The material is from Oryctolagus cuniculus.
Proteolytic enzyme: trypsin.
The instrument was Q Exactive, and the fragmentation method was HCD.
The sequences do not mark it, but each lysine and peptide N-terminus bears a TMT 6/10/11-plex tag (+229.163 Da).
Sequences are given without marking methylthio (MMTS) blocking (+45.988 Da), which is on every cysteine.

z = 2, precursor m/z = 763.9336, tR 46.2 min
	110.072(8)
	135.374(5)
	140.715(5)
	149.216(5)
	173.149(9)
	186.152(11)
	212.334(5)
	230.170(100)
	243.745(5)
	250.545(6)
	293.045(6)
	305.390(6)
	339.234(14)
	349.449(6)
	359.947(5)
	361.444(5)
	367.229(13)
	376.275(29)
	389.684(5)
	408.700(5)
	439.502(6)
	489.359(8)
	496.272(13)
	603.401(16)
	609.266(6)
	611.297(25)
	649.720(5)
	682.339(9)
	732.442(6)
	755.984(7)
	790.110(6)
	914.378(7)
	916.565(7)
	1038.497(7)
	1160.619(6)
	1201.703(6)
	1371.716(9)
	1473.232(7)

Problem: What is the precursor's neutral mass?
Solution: The neutral mass is 1525.853 Da, from (m/z − 1.00728) × 2.

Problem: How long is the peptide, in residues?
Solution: 9 residues in total.

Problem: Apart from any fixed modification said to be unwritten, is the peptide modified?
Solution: None.

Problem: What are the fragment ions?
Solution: 376.28 [y1 +K], 489.36 [y2 +L], 603.40 [y3 +N], 732.44 [y4 +E], 916.57 [y6 +AL], 367.23 [b1 +H], 496.27 [b2 +E], 611.30 [b3 +D], 682.34 [b4 +A], 1038.50 [b7 +LEN], 339.23 [a1], 110.07 [H immonium], 230.17 [intact tag]

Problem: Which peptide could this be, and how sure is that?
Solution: HEDALENLK (very high, 99%)

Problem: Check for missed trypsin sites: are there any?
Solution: Missed cleavages: none.

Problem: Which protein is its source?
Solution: Interferon induced protein with tetratricopeptide repeats 1B (IFIT5, A0A5F9CYA3), residues 114 to 122; the same sequence is also encoded elsewhere (other genes: 3).